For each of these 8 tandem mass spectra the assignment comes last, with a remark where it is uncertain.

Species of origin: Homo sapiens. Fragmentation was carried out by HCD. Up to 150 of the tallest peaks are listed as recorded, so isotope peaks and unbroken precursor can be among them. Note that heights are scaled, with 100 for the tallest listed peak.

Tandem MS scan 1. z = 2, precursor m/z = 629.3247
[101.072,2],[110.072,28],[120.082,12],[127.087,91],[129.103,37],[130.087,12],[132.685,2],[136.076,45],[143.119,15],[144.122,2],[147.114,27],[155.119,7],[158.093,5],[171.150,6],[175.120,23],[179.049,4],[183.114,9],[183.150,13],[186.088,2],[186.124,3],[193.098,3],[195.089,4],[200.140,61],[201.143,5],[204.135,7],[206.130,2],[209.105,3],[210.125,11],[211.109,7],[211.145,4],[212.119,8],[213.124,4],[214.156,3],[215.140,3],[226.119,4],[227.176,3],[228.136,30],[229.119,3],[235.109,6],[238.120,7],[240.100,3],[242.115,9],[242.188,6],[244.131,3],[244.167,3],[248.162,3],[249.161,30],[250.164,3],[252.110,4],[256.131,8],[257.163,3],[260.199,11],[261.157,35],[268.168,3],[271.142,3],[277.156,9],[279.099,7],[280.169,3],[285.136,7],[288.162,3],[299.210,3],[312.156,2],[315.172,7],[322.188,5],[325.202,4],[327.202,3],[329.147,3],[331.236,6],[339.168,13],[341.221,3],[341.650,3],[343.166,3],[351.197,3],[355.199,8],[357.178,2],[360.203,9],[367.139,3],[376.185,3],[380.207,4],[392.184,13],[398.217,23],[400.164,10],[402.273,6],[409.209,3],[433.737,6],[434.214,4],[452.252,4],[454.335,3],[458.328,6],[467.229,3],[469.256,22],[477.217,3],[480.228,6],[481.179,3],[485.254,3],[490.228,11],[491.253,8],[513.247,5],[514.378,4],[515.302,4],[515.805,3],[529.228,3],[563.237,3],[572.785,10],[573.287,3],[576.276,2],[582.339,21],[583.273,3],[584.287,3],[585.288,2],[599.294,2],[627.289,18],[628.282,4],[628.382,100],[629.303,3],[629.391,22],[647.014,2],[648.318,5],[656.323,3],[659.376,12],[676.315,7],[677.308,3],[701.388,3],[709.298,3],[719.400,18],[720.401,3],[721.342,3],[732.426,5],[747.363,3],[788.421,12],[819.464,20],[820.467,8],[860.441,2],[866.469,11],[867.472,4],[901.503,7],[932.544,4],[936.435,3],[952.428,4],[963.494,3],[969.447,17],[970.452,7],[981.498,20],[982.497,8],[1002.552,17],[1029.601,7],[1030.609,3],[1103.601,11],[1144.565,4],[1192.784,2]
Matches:
* LYDFHLAHGGK | 99%
Modified residues: none
Share of listed intensity explained: 35%
Protein match: Aminomethyltransferase, mitochondrial (AMT, P48728)
Measured neutral mass: 1256.635 Da
Peak labels: y1 at 147.114; y2 at 204.135; y3 at 261.157; y4 at 398.217; y5 at 469.256; y6 at 582.339; y7 at 719.400; y7²⁺ at 360.203; y8 at 866.469; y8²⁺ at 433.737; y9 at 981.498; y9²⁺ at 491.253; y10 at 1144.565; y10²⁺ at 572.785; b2 at 277.156; b3 at 392.184; b5 at 676.315; b7 at 860.441; y1-H2O at 129.103; y1-NH3 at 130.087; y2-H2O at 186.124; y3-NH3 at 244.131; y4-H2O at 380.207; y9-H2O at 963.494; a2 at 249.161; a5 at 648.318; internal HGG at 252.110; internal HLA at 322.188; internal DFH at 400.164; internal DFHL at 513.247; imm. H at 110.072; imm. F at 120.082; imm. Y at 136.076; a2 M+1 at 250.164; y10²⁺ M+1 at 573.287; y7 M+1 at 720.401; y8 M+1 at 867.472; y9 M+1 at 982.497

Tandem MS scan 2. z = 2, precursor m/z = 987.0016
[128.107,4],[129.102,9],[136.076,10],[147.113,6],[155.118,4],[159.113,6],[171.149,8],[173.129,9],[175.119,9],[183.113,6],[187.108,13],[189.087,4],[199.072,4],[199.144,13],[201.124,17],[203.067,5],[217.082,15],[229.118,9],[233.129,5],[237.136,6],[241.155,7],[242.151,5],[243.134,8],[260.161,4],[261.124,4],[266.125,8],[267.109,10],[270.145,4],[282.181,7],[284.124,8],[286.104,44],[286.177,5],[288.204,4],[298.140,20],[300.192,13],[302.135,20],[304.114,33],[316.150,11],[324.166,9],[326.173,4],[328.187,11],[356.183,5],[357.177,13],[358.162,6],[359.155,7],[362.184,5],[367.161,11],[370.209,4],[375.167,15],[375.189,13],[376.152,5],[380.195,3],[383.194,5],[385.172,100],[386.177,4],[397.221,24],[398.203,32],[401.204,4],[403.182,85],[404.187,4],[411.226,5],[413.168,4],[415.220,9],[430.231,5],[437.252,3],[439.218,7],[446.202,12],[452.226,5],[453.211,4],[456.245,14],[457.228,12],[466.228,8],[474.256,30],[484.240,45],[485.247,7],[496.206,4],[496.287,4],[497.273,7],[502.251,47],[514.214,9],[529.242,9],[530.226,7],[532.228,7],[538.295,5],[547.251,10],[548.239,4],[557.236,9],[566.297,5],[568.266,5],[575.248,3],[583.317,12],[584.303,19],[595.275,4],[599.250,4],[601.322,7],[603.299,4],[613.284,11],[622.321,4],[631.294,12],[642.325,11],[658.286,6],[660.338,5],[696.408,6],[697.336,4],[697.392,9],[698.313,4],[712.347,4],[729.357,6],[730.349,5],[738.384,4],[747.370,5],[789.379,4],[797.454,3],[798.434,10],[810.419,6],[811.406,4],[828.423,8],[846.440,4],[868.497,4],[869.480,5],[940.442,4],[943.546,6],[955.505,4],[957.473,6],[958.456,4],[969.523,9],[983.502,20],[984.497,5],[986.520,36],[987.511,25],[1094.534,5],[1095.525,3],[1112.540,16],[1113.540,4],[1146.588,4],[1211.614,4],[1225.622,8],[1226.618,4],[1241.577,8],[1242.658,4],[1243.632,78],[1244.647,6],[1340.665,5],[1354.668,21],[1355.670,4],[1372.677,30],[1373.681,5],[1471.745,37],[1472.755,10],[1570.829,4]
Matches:
* VSDTVVEPYNATLSVHQ[Deamidated]L | 99%
Modified residues: deamidation on Q17
Share of listed intensity explained: 64%
Measured neutral mass: 1971.989 Da
Peak labels: y3 at 398.203; y4 at 497.273; y5 at 584.303; y6 at 697.392; y7 at 798.434; y8 at 869.480; y10 at 1146.588; y11 at 1243.632; y11²⁺ at 622.321; y12 at 1372.677; y13 at 1471.745; b2 at 187.108; b3 at 302.135; b4 at 403.182; b5 at 502.251; b6 at 601.322; y2-H2O at 243.134; y3-H2O at 380.195; y5-H2O at 566.297; y11-H2O at 1225.622; y12-H2O at 1354.668; b3-H2O at 284.124; b4-H2O at 385.172; b5-H2O at 484.240; b7-H2O at 712.347; a2 at 159.113; a4 at 375.189; a5 at 474.256; internal VV-CO at 171.149; internal TV-CO at 173.129; internal TV-H2O at 183.113; internal DT-CO at 189.087; internal DT-H2O at 199.072; internal VV at 199.144; internal TV at 201.124; internal SD at 203.067; internal DT at 217.082; internal VE at 229.118; internal PY-CO at 233.129; internal VH at 237.136; internal PY at 261.124; internal HQ[Deamidated] at 267.109; internal TVV-H2O at 282.181; internal SDT-H2O at 286.104; internal ATL at 286.177; internal DTV-H2O at 298.140; internal TVV at 300.192; internal SDT at 304.114; internal DTV at 316.150; internal SVH at 324.166; internal VEP at 326.173; internal VVE at 328.187; internal PYN at 375.167; internal DTVV at 415.220; internal LSVH at 437.252; internal PYNA at 446.202; internal SVHQ[Deamidated] at 453.211; internal PYNAT at 547.251; internal PYNATL at 660.338; imm. Y at 136.076; b4-H2O M+1 at 386.177; b4 M+1 at 404.187; b5-H2O M+1 at 485.247; y11-H2O M+1 at 1226.618; y12-H2O M+1 at 1355.670; y12 M+1 at 1373.681; y13 M+1 at 1472.755

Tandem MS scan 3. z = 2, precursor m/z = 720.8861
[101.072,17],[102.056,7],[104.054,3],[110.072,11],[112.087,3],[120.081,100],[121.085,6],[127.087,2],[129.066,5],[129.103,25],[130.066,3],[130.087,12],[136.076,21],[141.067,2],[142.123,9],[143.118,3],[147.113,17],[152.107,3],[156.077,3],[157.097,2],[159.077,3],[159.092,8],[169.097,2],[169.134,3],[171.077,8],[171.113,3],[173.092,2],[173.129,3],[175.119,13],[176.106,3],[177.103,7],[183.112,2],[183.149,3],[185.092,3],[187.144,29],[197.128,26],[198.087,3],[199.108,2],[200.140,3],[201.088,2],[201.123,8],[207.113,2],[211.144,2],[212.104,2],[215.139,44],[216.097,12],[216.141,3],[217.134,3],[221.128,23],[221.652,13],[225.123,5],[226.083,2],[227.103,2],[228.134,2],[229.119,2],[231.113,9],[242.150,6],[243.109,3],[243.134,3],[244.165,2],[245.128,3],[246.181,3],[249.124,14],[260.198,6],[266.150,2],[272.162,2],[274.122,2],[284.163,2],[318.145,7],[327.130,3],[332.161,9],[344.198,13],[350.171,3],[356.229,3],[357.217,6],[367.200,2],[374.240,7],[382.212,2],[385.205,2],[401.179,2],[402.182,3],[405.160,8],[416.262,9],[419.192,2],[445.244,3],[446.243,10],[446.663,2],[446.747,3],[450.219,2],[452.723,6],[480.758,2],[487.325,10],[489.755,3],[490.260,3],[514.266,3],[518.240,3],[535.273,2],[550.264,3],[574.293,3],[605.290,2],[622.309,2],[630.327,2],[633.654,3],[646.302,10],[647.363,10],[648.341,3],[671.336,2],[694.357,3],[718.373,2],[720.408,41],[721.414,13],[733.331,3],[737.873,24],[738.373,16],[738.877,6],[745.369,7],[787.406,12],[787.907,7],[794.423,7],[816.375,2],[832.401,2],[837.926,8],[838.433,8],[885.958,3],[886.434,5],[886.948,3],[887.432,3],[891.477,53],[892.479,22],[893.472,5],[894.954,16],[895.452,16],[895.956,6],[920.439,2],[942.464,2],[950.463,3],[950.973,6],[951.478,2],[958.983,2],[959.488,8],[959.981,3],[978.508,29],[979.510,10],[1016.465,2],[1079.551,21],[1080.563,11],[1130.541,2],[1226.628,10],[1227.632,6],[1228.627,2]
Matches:
* LTFTSPFC[Carbamidomethyl]LQVK | 90%
Modified residues: carbamidomethylation on C8
Share of listed intensity explained: 55%
Protein match: Protein arginine N-methyltransferase 1 (PRMT1, Q99873)
Measured neutral mass: 1439.758 Da
Peak labels: y1 at 147.113; y2 at 246.181; y3 at 374.240; y4 at 487.325; y5 at 647.363; y7 at 891.477; y7²⁺ at 446.243; y8 at 978.508; y8²⁺ at 489.755; y9 at 1079.551; y10 at 1226.628; b2 at 215.139; y1-H2O at 129.103; y1-NH3 at 130.087; y3-H2O at 356.229; y3-NH3 at 357.217; y5-NH3 at 630.327; y8-H2O²⁺ at 480.758; b2-H2O at 197.128; b3-H2O at 344.198; b4-H2O at 445.244; a2 at 187.144; internal SP-CO at 157.097; internal SP at 185.092; internal QV-CO at 200.140; internal PF-CO at 217.134; internal TF-CO at 221.128; internal QV at 228.134; internal TF-H2O at 231.113; internal LQ at 242.150; internal PF at 245.128; internal TF at 249.124; internal C[Carbamidomethyl]L at 274.122; internal SPF at 332.161; internal TFT at 350.171; internal C[Carbamidomethyl]LQ at 402.182; internal PFC[Carbamidomethyl] at 405.160; internal PFC[Carbamidomethyl]L at 518.240; internal PFC[Carbamidomethyl]LQ at 646.302; internal PFC[Carbamidomethyl]LQV at 745.369; imm. Q at 101.072; imm. F at 120.081; imm. F M+1 at 121.085; b2 M+1 at 216.141; y7²⁺ M+1 at 446.747; y8²⁺ M+1 at 490.260; y7 M+1 at 892.479; y8 M+1 at 979.510; y9 M+1 at 1080.563; y10 M+1 at 1227.632; y10 M+2 at 1228.627

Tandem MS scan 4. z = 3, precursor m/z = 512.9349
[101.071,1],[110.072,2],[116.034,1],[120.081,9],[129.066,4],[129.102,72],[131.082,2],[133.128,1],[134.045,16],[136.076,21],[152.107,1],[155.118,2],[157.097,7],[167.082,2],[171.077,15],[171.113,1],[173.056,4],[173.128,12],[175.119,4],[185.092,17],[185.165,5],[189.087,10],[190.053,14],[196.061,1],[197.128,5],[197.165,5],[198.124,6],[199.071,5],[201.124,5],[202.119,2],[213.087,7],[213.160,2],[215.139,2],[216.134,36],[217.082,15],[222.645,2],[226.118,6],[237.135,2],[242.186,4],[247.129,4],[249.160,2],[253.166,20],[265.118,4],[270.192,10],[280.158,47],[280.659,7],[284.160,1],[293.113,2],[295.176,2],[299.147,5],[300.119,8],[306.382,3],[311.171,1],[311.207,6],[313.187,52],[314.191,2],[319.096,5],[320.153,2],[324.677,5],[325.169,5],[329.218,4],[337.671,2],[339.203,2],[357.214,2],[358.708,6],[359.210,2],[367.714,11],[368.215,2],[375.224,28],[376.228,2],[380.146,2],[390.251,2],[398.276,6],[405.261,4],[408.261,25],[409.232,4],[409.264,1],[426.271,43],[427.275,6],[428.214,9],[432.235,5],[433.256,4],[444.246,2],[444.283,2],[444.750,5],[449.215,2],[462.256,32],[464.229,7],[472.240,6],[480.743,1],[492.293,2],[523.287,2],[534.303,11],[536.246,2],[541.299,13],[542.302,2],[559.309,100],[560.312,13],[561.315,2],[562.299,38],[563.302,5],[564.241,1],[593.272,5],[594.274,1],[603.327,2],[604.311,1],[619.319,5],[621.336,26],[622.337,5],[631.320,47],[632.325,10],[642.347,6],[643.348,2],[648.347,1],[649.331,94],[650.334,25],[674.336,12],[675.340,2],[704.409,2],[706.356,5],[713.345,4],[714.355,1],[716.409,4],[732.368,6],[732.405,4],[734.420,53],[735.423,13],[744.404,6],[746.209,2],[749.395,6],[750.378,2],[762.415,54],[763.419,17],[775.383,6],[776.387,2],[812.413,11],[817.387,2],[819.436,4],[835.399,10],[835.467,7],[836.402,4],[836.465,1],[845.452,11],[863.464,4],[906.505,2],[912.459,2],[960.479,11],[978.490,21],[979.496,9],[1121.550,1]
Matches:
* IRYESLTDPSKLD | 99%
Modified residues: none
Share of listed intensity explained: 75%
Measured neutral mass: 1535.783 Da
Peak labels: y1 at 134.045; y2 at 247.129; y3 at 375.224; y4 at 462.256; y5 at 559.309; y5²⁺ at 280.158; y6 at 674.336; y6²⁺ at 337.671; y7 at 775.383; b2 at 270.192; b3 at 433.256; b4 at 562.299; b5 at 649.331; b5²⁺ at 325.169; b6 at 762.415; b7 at 863.464; b7²⁺ at 432.235; b8 at 978.490; y1-H2O at 116.034; y3-H2O at 357.214; y4-H2O at 444.246; y5-H2O at 541.299; b2-NH3 at 253.166; b5-H2O at 631.320; b6-H2O at 744.404; b7-H2O at 845.452; b8-H2O at 960.479; b8-H2O²⁺ at 480.743; a3 at 405.261; a4 at 534.303; a5 at 621.336; a6 at 734.420; a7 at 835.467; internal PS-CO at 157.097; internal PS-H2O at 167.082; internal SL-CO at 173.128; internal PS at 185.092; internal ES-CO at 189.087; internal LT-H2O at 197.128; internal SK-H2O at 198.124; internal ES-H2O at 199.071; internal SL at 201.124; internal DP at 213.087; internal LT at 215.139; internal SK at 216.134; internal ES at 217.082; internal KL at 242.186; internal YE-CO at 265.118; internal YE at 293.113; internal PSK-H2O at 295.176; internal DPS at 300.119; internal SKL-H2O at 311.207; internal PSK at 313.187; internal SKL at 329.218; internal YES at 380.146; internal PSKL at 426.271; internal DPSK at 428.214; internal RYE at 449.215; internal RYES at 536.246; imm. Y at 136.076; y5²⁺ M+1 at 280.659; internal PSK M+1 at 314.191; y3 M+1 at 376.228; internal PSKL M+1 at 427.275; y5-H2O M+1 at 542.302; y5 M+1 at 560.312; y5 M+2 at 561.315; b4 M+1 at 563.302; a5 M+1 at 622.337; b5-H2O M+1 at 632.325; b5 M+1 at 650.334; y6 M+1 at 675.340; a6 M+1 at 735.423; b6 M+1 at 763.419; y7 M+1 at 776.387; a7 M+1 at 836.465; b8 M+1 at 979.496

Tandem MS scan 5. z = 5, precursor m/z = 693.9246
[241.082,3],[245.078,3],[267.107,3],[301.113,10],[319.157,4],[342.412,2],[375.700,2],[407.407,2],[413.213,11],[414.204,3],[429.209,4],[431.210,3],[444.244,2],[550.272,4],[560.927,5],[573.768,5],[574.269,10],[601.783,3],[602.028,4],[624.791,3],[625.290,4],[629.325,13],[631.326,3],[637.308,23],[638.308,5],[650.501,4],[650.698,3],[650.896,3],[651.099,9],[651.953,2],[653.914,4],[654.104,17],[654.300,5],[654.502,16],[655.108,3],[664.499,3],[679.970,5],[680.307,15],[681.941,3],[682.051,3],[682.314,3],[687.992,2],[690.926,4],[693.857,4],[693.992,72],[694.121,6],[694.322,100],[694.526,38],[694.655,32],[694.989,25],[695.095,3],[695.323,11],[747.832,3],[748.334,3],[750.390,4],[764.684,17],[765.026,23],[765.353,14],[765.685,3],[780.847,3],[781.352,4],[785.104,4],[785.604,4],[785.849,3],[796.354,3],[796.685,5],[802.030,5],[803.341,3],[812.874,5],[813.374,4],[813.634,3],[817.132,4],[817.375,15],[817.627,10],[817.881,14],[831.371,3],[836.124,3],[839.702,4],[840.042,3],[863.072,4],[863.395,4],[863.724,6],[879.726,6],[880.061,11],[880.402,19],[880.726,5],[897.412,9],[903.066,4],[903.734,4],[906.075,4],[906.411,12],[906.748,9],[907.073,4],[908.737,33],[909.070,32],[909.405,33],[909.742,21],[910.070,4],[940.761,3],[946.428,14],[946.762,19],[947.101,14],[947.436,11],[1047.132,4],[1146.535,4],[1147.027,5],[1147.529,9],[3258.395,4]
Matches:
* SLKN[Deamidated]GQISSEEPKQEEEREQGSDEISHHEK | 90%
Modified residues: deamidation on N4
Share of listed intensity explained: 37%
Protein match: Caldesmon (CALD1, Q05682)
Measured neutral mass: 3464.587 Da
Peak labels: y3 at 413.213; y4 at 550.272; y5 at 637.308; y5²⁺ at 319.157; y6 at 750.390; y6²⁺ at 375.700; y14³⁺ at 560.927; y19²⁺ at 1146.535; y19³⁺ at 764.684; y22³⁺ at 879.726; y23³⁺ at 908.737; y24³⁺ at 946.428; b4 at 444.244; b6 at 629.325; b23³⁺ at 863.072; b24³⁺ at 906.075; y7-H2O²⁺ at 431.210; y11-H2O²⁺ at 624.791; internal N[Deamidated]GQ at 301.113; internal KN[Deamidated]GQ at 429.209; y11-H2O²⁺ M+1 at 625.290; y5 M+1 at 638.308; y22³⁺ M+1 at 880.061; y22³⁺ M+2 at 880.402; b24³⁺ M+1 at 906.411; b24³⁺ M+2 at 906.748; y23³⁺ M+1 at 909.070; y23³⁺ M+2 at 909.405; y23³⁺ M+3 at 909.742; y24³⁺ M+1 at 946.762; y24³⁺ M+2 at 947.101; y24³⁺ M+3 at 947.436; y19²⁺ M+1 at 1147.027; y19²⁺ M+2 at 1147.529

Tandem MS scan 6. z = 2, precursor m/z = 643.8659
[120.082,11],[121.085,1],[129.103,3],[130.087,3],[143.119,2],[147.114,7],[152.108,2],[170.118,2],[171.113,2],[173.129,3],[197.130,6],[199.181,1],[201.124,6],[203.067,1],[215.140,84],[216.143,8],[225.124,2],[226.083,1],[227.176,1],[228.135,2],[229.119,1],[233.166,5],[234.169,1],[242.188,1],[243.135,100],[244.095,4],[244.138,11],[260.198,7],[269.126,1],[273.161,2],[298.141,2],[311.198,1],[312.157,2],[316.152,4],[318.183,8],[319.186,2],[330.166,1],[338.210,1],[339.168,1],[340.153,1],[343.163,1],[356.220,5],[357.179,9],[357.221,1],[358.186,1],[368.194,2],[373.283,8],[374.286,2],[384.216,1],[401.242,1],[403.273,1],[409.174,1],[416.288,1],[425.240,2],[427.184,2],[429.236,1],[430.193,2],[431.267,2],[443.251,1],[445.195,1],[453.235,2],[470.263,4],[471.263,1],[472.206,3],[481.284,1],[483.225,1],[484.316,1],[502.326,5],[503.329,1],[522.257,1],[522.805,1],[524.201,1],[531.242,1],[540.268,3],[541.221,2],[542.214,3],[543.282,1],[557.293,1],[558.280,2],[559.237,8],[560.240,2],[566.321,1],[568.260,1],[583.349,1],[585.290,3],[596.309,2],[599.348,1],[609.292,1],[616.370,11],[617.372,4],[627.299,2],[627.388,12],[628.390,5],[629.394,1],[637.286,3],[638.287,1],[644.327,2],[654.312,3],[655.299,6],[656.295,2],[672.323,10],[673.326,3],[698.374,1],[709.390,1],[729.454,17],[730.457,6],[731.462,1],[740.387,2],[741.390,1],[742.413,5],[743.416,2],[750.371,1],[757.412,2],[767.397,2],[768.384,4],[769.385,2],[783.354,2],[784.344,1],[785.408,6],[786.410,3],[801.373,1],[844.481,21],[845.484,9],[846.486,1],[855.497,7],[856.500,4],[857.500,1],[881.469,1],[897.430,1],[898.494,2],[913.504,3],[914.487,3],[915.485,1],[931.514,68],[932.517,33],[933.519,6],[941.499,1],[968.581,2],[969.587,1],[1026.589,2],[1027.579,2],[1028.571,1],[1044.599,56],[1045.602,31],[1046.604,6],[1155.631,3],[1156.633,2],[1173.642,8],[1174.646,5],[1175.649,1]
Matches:
* LEISDLNELLK | 99%
Modified residues: none
Share of listed intensity explained: 78%
Protein match: Large ribosomal subunit protein bL12m (MRPL12, P52815)
Measured neutral mass: 1285.717 Da
Peak labels: y1 at 147.114; y2 at 260.198; y3 at 373.283; y4 at 502.326; y5 at 616.370; y6 at 729.454; y7 at 844.481; y8 at 931.514; y9 at 1044.599; y9²⁺ at 522.805; y10 at 1173.642; b2 at 243.135; b3 at 356.220; b4 at 443.251; b5 at 558.280; b7 at 785.408; y1-H2O at 129.103; y1-NH3 at 130.087; y2-H2O at 242.188; y4-H2O at 484.316; y5-NH3 at 599.348; y8-H2O at 913.504; y8-NH3 at 914.487; y9-H2O at 1026.589; y9-NH3 at 1027.579; y10-H2O at 1155.631; b2-H2O at 225.124; b3-H2O at 338.210; b4-H2O at 425.240; b5-H2O at 540.268; b7-H2O at 767.397; b7-NH3 at 768.384; b8-NH3 at 897.430; a2 at 215.140; a7 at 757.412; internal IS-CO at 173.129; internal LL-CO at 199.181; internal IS at 201.124; internal SD at 203.067; internal NE-H2O at 226.083; internal LL at 227.176; internal LN at 228.135; internal DL at 229.119; internal NE at 244.095; internal ISD-H2O at 298.141; internal EIS-H2O at 312.157; internal ISD at 316.152; internal EIS at 330.166; internal LNE-H2O at 339.168; internal DLN at 343.163; internal LNE at 357.179; internal ISDL at 429.236; internal SDLN at 430.193; internal EISD at 445.195; internal LNEL at 470.263; internal DLNE at 472.206; a2 M+1 at 216.143; b2 M+1 at 244.138; b3 M+1 at 357.221; internal LNE M+1 at 358.186; y3 M+1 at 374.286; internal LNEL M+1 at 471.263; y4 M+1 at 503.329; y5 M+1 at 617.372; y6 M+1 at 730.457; y6 M+2 at 731.462; b7-NH3 M+1 at 769.385; b7 M+1 at 786.410; y7 M+1 at 845.484; y7 M+2 at 846.486; y8-NH3 M+1 at 915.485; y8 M+1 at 932.517; y8 M+2 at 933.519; y9 M+1 at 1045.602; y9 M+2 at 1046.604; y10-H2O M+1 at 1156.633; y10 M+1 at 1174.646; y10 M+2 at 1175.649

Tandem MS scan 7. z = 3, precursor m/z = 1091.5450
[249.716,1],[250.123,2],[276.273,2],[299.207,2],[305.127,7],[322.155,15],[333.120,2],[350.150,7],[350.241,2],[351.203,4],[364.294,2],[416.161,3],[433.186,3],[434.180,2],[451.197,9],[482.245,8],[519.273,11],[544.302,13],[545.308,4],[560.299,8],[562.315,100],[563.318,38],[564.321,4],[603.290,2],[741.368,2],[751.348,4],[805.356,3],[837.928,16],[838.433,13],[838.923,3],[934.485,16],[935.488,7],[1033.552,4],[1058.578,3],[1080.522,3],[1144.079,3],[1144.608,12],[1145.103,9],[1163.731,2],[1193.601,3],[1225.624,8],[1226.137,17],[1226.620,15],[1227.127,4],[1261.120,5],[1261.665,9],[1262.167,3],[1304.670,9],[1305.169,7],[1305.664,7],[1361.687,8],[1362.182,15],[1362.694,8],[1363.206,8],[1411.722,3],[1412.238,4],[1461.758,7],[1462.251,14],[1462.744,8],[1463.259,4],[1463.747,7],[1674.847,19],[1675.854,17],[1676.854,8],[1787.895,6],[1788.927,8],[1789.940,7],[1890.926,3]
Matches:
* WYTVNSAYGDTIIIPC[Carbamidomethyl]RLDVPQNLMFGK picked at isotope +1 | 55%
* WYTVN[Deamidated]SAYGDTIIIPC[Carbamidomethyl]RLDVPQNLMFGK | 35%
Deamidation and a 13C precursor both add about 1 Da.
Protein match: CD166 antigen (ALCAM, Q13740)
Measured neutral mass: 3271.613 Da (M+1 peak)
Peak labels (first sequence): y3 at 351.203; y4 at 482.245; y8 at 934.485; y9 at 1033.552; y11 at 1261.665; y14 at 1674.847; y14²⁺ at 837.928; y21²⁺ at 1225.624; y23²⁺ at 1304.670; y24²⁺ at 1361.687; y26²⁺ at 1461.758; b2 at 350.150; b3 at 451.197; b6 at 751.348; b3-H2O at 433.186; b7-NH3 at 805.356; a2 at 322.155; internal PC[Carbamidomethyl]RLDV at 741.368; y14²⁺ M+1 at 838.433; y8 M+1 at 935.488; y23²⁺ M+1 at 1305.169; y23²⁺ M+2 at 1305.664; y24²⁺ M+1 at 1362.182; y24²⁺ M+2 at 1362.694; y24²⁺ M+3 at 1363.206; y26²⁺ M+1 at 1462.251; y26²⁺ M+2 at 1462.744; y14 M+1 at 1675.854; y14 M+2 at 1676.854

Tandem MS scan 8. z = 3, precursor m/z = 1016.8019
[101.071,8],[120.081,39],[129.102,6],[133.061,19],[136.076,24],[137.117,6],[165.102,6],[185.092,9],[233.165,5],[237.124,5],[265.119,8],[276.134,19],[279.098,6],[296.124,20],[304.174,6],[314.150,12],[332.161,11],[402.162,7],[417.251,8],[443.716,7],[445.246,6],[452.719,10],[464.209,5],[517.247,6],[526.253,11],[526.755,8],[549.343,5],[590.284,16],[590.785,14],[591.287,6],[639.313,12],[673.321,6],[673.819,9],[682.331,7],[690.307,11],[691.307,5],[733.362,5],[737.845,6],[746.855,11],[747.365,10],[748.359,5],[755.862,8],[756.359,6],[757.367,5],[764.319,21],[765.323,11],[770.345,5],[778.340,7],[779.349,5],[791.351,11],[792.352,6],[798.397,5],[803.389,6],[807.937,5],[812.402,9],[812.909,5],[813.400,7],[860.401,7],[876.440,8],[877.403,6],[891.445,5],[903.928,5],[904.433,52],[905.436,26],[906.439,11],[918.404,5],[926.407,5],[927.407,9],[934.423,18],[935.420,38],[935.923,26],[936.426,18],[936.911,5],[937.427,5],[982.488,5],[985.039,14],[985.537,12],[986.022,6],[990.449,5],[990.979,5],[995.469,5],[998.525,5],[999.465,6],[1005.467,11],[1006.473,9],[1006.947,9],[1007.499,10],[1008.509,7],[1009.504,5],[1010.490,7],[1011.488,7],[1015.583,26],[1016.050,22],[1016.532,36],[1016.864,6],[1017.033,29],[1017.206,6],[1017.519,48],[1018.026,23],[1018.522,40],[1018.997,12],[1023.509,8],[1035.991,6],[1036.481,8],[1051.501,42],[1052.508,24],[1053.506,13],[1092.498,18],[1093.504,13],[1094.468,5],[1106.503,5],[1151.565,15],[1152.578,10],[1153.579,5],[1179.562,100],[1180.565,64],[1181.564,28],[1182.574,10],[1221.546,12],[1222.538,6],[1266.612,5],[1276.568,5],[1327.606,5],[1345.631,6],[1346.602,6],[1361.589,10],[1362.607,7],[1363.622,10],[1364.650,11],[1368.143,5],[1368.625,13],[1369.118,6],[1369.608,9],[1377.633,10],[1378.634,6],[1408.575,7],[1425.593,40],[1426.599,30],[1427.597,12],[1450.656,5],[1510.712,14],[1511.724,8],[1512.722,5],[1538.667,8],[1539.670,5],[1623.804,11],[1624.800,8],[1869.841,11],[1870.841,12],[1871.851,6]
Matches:
* FRC[Carbamidomethyl]PETLFQPSFIGM[Oxidation]ESAGIHETTYN | 99%
Modified residues: carbamidomethylation on C3 and oxidation on M15
Share of listed intensity explained: 68%
Measured neutral mass: 3047.384 Da
Peak labels: y1 at 133.061; y2 at 296.124; y6 at 764.319; y7 at 877.403; y8 at 934.423; y9 at 1005.467; y10 at 1092.498; y11 at 1221.546; y13 at 1425.593; y14 at 1538.667; y17 at 1869.841; y17²⁺ at 935.420; y18²⁺ at 999.465; b2 at 304.174; b3 at 464.209; b5 at 690.307; b6 at 791.351; b7 at 904.433; b7²⁺ at 452.719; b8 at 1051.501; b8²⁺ at 526.253; b9 at 1179.562; b9²⁺ at 590.284; b11²⁺ at 682.331; b12 at 1510.712; b12²⁺ at 755.862; b13 at 1623.804; b13²⁺ at 812.402; y2-NH3 at 279.098; y13-CH4SO at 1361.589; y13-NH3 at 1408.575; y17-H2O²⁺ at 926.407; y18-H2O²⁺ at 990.449; b7-H2O²⁺ at 443.716; b8-H2O²⁺ at 517.247; b11-H2O at 1345.631; b11-NH3 at 1346.602; b11-H2O²⁺ at 673.321; b11-NH3²⁺ at 673.819; b12-H2O²⁺ at 746.855; b13-H2O²⁺ at 803.389; b24-H2O²⁺ at 1368.143; b24-NH3²⁺ at 1368.625; a7 at 876.440; a8 at 1023.509; a9 at 1151.565; parent-CH4SO³⁺ at 995.469; internal PS at 185.092; internal TY-CO at 237.124; internal TY at 265.119; internal FQ at 276.134; internal PSF-H2O at 314.150; internal PSF at 332.161; internal PSFI at 445.246; imm. Q at 101.071; imm. F at 120.081; imm. Y at 136.076; b8²⁺ M+1 at 526.755; b9²⁺ M+1 at 590.785; b9²⁺ M+2 at 591.287; b5 M+1 at 691.307; b12²⁺ M+1 at 756.359; y6 M+1 at 765.323; b6 M+1 at 792.352; b13²⁺ M+1 at 812.909; b7 M+1 at 905.436; b7 M+2 at 906.439; y17²⁺ M+1 at 935.923; y17²⁺ M+2 at 936.426; y9 M+1 at 1006.473; b8 M+1 at 1052.508; b8 M+2 at 1053.506; y10 M+1 at 1093.504; a9 M+1 at 1152.578; a9 M+2 at 1153.579; b9 M+1 at 1180.565; b9 M+2 at 1181.564; b9 M+3 at 1182.574; b24-NH3²⁺ M+1 at 1369.118; b24-NH3²⁺ M+2 at 1369.608; y13 M+1 at 1426.599; y13 M+2 at 1427.597; b12 M+1 at 1511.724; b12 M+2 at 1512.722; y14 M+1 at 1539.670; b13 M+1 at 1624.800; y17 M+1 at 1870.841; y17 M+2 at 1871.851